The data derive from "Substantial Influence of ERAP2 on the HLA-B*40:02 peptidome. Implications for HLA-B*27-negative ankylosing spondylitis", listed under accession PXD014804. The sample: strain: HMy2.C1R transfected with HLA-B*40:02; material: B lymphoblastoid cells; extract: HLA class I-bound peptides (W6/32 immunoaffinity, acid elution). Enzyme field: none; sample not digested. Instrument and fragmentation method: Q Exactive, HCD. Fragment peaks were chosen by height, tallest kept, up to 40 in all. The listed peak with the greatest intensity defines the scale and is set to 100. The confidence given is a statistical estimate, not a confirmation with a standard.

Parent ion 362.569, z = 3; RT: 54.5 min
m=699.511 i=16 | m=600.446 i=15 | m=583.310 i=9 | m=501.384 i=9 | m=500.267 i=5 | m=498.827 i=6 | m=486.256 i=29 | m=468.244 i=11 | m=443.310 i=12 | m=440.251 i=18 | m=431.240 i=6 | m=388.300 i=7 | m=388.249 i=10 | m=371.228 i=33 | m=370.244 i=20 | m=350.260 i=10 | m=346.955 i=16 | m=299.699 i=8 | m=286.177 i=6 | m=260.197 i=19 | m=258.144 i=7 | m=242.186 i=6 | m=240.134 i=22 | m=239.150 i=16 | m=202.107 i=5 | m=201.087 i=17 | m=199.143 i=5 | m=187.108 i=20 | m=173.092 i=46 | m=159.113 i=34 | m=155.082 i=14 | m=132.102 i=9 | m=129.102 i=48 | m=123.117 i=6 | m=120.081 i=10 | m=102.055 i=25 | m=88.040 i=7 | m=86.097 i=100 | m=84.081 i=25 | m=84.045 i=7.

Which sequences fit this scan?
AESVVVIKKL (99%)

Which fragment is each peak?
immonium E-H2O (84.045) | immonium K-NH3 (84.081) | immonium L/I (86.097) | immonium E (102.055) | y1 (132.102) | SV-CO internal (159.113) | a2 (173.092) | SV internal (187.108) | VV internal (199.143) | b2 (201.087) | y2-H2O (242.186) | y2 (260.197) | SVV internal (286.177) | y6++ (350.260) | y8++ (443.310) | b5-H2O (468.244) | b5 (486.256) | y9-H2O++ (498.827) | y5 (600.446) | y6 (699.511)